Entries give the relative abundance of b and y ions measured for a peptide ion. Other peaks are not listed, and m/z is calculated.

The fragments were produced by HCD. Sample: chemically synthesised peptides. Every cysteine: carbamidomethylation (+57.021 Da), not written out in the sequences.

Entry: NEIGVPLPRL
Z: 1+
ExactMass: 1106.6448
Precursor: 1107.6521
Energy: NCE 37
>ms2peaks
244.093: 0.91 <b(2)>
357.177: 0.44 <b(3)>
385.256: 0.38 <y(3)>
414.198: 1.00 <b(4)>
513.267: 0.28 <b(5)>
595.393: 0.52 <y(5)>
751.482: 0.41 <y(7)>
864.567: 0.80 <y(8)>

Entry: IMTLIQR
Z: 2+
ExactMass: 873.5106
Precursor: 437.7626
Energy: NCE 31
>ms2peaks
175.119: 0.08 <y(1)>
245.132: 0.10 <b(2)>
303.178: 0.05 <y(2)>
346.180: 0.04 <b(3)>
381.221: 0.01 <y(6)^2>
416.262: 0.16 <y(3)>
459.264: 0.01 <b(4)>
529.346: 0.15 <y(4)>
630.393: 1.00 <y(5)>
761.434: 0.34 <y(6)>

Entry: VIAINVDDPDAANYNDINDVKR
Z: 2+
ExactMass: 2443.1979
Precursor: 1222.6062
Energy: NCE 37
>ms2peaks
175.119: 0.30 <y(1)>
213.160: 0.94 <b(2)>
284.197: 1.00 <b(3)>
303.214: 0.10 <y(2)>
397.281: 0.07 <b(4)>
402.282: 0.42 <y(3)>
511.324: 0.07 <b(5)>
517.309: 0.08 <y(4)>
610.392: 0.04 <b(6)>
631.352: 0.12 <y(5)>
696.847: 0.01 <y(12)^2>
744.436: 0.41 <y(6)>
802.887: 0.03 <y(14)^2>
859.463: 0.11 <y(7)>
973.506: 0.13 <y(8)>
1136.569: 0.13 <y(9)>
1250.612: 0.16 <y(10)>
1321.650: 0.14 <y(11)>
1392.687: 0.27 <y(12)>
1507.714: 0.04 <y(13)>
1604.766: 0.42 <y(14)>
1719.793: 0.04 <y(15)>
1834.820: 0.04 <y(16)>
1933.889: 0.01 <y(17)>

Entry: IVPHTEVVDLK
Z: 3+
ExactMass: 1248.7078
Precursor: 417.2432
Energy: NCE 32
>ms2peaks
147.113: 0.67 <y(1)>
213.160: 0.31 <b(2)>
260.197: 1.00 <y(2)>
375.224: 0.23 <y(3)>
470.759: 0.81 <y(8)^2>
474.292: 0.20 <y(4)>
519.285: 0.59 <y(9)^2>
568.819: 0.03 <y(10)^2>
573.361: 0.17 <y(5)>
677.362: 0.01 <b(6)>
702.403: 0.18 <y(6)>
803.451: 0.90 <y(7)>
940.510: 0.24 <y(8)>
1037.563: 0.02 <y(9)>

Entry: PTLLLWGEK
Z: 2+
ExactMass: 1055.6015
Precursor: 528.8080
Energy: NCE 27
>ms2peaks
147.113: 0.11 <y(1)>
199.108: 0.56 <b(2)>
276.155: 0.04 <y(2)>
312.192: 0.20 <b(3)>
333.177: 0.18 <y(3)>
425.276: 0.18 <b(4)>
480.282: 0.04 <y(8)^2>
519.256: 0.30 <y(4)>
538.360: 0.09 <b(5)>
632.340: 0.44 <y(5)>
724.439: 0.04 <b(6)>
745.424: 0.52 <y(6)>
781.461: 0.03 <b(7)>
858.508: 1.00 <y(7)>
910.503: 0.02 <b(8)>
959.556: 0.78 <y(8)>

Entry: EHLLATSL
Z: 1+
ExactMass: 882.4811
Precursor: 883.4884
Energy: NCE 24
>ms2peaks
267.109: 0.19 <b(2)>
320.182: 0.03 <y(3)>
380.193: 0.65 <b(3)>
391.219: 0.02 <y(4)>
493.277: 0.59 <b(4)>
504.303: 0.07 <y(5)>
564.314: 1.00 <b(5)>
617.387: 0.22 <y(6)>
665.362: 0.79 <b(6)>
752.394: 0.35 <b(7)>
754.446: 0.06 <y(7)>

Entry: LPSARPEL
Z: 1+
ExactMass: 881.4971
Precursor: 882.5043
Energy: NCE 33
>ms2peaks
211.144: 0.07 <b(2)>
298.176: 0.04 <b(3)>
358.197: 0.15 <y(3)>
369.213: 0.05 <b(4)>
514.298: 0.04 <y(4)>
525.314: 0.76 <b(5)>
585.336: 0.04 <y(5)>
672.367: 0.07 <y(6)>
751.410: 0.26 <b(7)>
769.420: 1.00 <y(7)>

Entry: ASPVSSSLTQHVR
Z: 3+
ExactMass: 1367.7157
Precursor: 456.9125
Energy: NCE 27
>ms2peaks
159.076: 0.19 <b(2)>
175.119: 0.10 <y(1)>
206.127: 0.03 <y(3)^2>
256.129: 0.03 <b(3)>
270.156: 0.02 <y(4)^2>
274.187: 0.05 <y(2)>
320.680: 0.06 <y(5)^2>
377.222: 0.03 <y(6)^2>
411.246: 0.20 <y(3)>
420.738: 0.10 <y(7)^2>
464.254: 0.16 <y(8)^2>
507.770: 1.00 <y(9)^2>
539.305: 0.17 <y(4)>
557.304: 0.33 <y(10)^2>
605.831: 0.42 <y(11)^2>
640.353: 0.22 <y(5)>
649.347: 0.02 <y(12)^2>
753.437: 0.07 <y(6)>
840.469: 0.11 <y(7)>
927.501: 0.06 <y(8)>
1014.533: 0.25 <y(9)>
1113.601: 0.04 <y(10)>

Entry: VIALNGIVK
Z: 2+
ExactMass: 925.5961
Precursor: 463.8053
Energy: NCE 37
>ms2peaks
147.113: 1.00 <y(1)>
213.160: 0.54 <b(2)>
246.181: 0.39 <y(2)>
284.197: 0.24 <b(3)>
416.287: 0.17 <y(4)>
530.330: 0.30 <y(5)>
643.414: 0.21 <y(6)>
714.451: 0.99 <y(7)>
827.535: 0.14 <y(8)>

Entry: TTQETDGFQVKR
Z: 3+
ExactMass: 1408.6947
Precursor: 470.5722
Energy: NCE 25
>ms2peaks
203.103: 0.36 <b(2)>
303.214: 0.06 <y(2)>
339.208: 0.02 <y(5)^2>
367.719: 0.29 <y(6)^2>
402.282: 0.09 <y(3)>
425.233: 0.15 <y(7)^2>
460.204: 0.02 <b(4)>
475.756: 0.34 <y(8)^2>
530.341: 0.14 <y(4)>
540.278: 0.62 <y(9)^2>
604.307: 1.00 <y(10)^2>
654.831: 0.24 <y(11)^2>
677.409: 0.02 <y(5)>
734.431: 0.14 <y(6)>
849.458: 0.07 <y(7)>
950.505: 0.11 <y(8)>
1079.548: 0.02 <y(9)>

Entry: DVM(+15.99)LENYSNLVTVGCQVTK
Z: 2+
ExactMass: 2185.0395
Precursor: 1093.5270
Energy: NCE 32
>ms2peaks
147.113: 0.03 <y(1)>
215.103: 0.15 <b(2)>
248.160: 0.11 <y(2)>
347.229: 0.10 <y(3)>
362.138: 0.78 <b(3)>
475.222: 0.17 <b(4)>
475.287: 0.09 <y(4)>
604.265: 0.14 <b(5)>
635.318: 0.10 <y(5)>
692.340: 1.00 <y(6)>
718.308: 0.03 <b(6)>
791.408: 0.27 <y(7)>
881.371: 0.17 <b(7)>
892.456: 0.88 <y(8)>
991.524: 0.38 <y(9)>
1104.608: 0.14 <y(10)>
1195.530: 0.08 <b(10)>
1218.651: 0.17 <y(11)>
1305.683: 0.39 <y(12)>
1468.746: 0.15 <y(13)>
1582.789: 0.23 <y(14)>
1711.832: 0.07 <y(15)>
1824.916: 0.02 <y(16)>

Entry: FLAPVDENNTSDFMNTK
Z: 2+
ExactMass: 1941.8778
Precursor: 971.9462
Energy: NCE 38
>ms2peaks
147.113: 0.32 <y(1)>
248.160: 0.38 <y(2)>
261.160: 1.00 <b(2)>
332.197: 0.05 <b(3)>
362.203: 0.50 <y(3)>
493.244: 0.40 <y(4)>
640.312: 0.69 <y(5)>
755.339: 0.22 <y(6)>
842.371: 0.36 <y(7)>
943.419: 0.24 <y(8)>
1057.462: 0.20 <y(9)>
1171.505: 0.19 <y(10)>
1300.547: 0.07 <y(11)>
1415.574: 0.09 <y(12)>